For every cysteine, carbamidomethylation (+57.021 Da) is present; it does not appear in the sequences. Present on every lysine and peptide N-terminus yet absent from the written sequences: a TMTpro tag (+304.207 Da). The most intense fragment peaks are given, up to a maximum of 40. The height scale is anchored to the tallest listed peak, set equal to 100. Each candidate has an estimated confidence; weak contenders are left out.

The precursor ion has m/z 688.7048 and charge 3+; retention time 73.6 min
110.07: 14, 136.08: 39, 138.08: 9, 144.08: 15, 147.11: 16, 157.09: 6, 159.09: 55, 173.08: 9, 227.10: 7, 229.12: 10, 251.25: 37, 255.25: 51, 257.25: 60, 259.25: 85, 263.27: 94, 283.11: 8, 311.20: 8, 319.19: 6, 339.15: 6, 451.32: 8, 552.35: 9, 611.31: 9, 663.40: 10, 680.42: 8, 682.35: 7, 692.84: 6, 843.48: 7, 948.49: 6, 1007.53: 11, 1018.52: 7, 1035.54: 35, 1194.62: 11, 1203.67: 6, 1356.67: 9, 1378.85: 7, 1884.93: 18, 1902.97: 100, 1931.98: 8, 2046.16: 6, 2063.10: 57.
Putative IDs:
#1 SRAEAESWYQTK - 90%
PTMs: only the fixed ones
Monoisotopic mass: 2063.0933 Da
Error: -0.4 ppm
Share of listed intensity explained: 23%
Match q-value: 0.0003
Residues whose order the peaks leave open: S1-E6, Q10-T11
Peak assignments:
Y immonium: 136.08
W immonium: 159.09
y1: 451.32
b8 2+: 611.31
y3-NH3: 663.40
y3: 680.42
b9 2+: 692.84
y4: 843.48
b6: 948.49
a7: 1007.53
b7-NH3: 1018.52
b7: 1035.54

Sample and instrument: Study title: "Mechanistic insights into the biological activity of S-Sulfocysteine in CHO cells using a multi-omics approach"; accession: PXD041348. The sample under study is from Cricetulus griseus. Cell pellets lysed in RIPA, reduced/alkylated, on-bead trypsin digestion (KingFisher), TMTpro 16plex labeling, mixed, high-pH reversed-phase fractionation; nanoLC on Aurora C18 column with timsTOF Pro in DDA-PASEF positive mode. Sample conditions: run type: fraction series; strain: CHO-K1 GS; material: cells; extract: tryptic peptides, high pH reversed-phase fraction; fraction: fraction 3. Proteins were cut into peptides with trypsin. The spectra were recorded on timsTOF Pro.